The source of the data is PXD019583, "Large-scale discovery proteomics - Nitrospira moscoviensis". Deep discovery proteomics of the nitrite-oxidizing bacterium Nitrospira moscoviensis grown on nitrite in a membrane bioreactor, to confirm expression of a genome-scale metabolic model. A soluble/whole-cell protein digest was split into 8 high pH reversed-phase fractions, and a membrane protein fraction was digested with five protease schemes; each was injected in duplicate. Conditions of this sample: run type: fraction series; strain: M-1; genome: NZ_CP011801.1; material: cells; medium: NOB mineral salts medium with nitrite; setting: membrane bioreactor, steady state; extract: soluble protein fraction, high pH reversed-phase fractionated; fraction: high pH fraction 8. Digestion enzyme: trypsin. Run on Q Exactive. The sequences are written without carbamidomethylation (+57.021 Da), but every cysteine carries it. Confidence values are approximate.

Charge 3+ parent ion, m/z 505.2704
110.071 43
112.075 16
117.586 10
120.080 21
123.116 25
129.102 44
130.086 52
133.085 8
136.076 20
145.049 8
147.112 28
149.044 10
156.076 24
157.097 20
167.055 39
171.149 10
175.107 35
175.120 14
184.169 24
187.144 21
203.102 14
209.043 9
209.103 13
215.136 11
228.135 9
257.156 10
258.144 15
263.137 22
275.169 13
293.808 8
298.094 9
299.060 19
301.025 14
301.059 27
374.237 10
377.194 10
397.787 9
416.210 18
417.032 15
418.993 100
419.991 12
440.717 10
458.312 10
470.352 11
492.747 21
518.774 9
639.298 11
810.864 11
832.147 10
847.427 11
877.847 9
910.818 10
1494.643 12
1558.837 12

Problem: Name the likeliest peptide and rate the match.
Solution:
1. TTLTLHCIAEVQK | 99%

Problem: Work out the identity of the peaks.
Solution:
y1+: 147.112
y2+: 275.169
y3+: 374.237
y7+: 847.427
y8++: 492.747
b2+: 203.102
y1-H2O+: 129.102
y1-NH3+: 130.086
y2-NH3+: 258.144
a2+: 175.107
H immonium: 110.071

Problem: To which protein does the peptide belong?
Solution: Protein RecA (recA, A0A0K2GE94), residues 75 to 87.

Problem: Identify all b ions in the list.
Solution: b2.

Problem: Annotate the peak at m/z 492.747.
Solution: The ion y8++ gives the peak at m/z 492.747; it corresponds to the last 8 residues (HCIAEVQK), charge 2+.